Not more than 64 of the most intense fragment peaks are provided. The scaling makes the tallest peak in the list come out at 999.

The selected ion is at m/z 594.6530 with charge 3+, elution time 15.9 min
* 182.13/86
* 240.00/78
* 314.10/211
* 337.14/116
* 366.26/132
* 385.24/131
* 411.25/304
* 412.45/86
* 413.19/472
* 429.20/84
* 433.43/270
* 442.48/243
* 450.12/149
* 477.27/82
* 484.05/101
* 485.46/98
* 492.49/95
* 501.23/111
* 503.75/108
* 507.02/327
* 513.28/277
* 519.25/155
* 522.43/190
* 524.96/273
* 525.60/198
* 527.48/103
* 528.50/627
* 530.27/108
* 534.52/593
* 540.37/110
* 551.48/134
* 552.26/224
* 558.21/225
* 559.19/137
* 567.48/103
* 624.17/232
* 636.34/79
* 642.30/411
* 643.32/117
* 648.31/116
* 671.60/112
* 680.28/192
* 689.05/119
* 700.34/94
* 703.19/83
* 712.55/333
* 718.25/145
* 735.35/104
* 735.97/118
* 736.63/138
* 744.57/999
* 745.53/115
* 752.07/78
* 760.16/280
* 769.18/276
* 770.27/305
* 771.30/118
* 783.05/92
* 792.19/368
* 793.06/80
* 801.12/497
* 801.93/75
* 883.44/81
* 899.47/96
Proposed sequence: ERNIEKISM(ox)LEKIY
Probability correct: 99%
Lower-ranked matches: none
PTMs: oxidation on M9 | Calculated mass: 1780.9393 Da | Share of listed intensity explained: 44% | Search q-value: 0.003 | Protein match: Prothrombin (F2, P00734) | Position in protein: 435-448 | Order not fixed by the main ion series: E1-I4, S8-L10
Interpreted peaks: y1 = 182.13; b10+++ = 411.25; b7++ = 442.48; y7++ = 450.12; y8++ = 507.02; b4 = 513.28; b13+++ = 534.52; y4 = 552.26; b5 = 642.30; b5 13C = 643.32; y5-NH3 = 648.31; b11++ = 680.28; b12++ = 744.57; b6 = 770.27; b6 13C = 771.30; b13-H2O++ = 792.19; b13++ = 801.12; b7 = 883.44; y7 = 899.47

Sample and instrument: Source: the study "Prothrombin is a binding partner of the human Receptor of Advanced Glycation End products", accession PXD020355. Source organism: Homo sapiens. Sample conditions: material: plasma; extract: pull-down eluate, SDS-PAGE gel band, trypsin and chymotrypsin in-gel digest; fraction: gel spot 28. Digestion of the proteins employed chymotrypsin. Instrument and fragmentation method: LTQ Orbitrap, CID. MS2 resolution: low (0.5 m/z tolerance).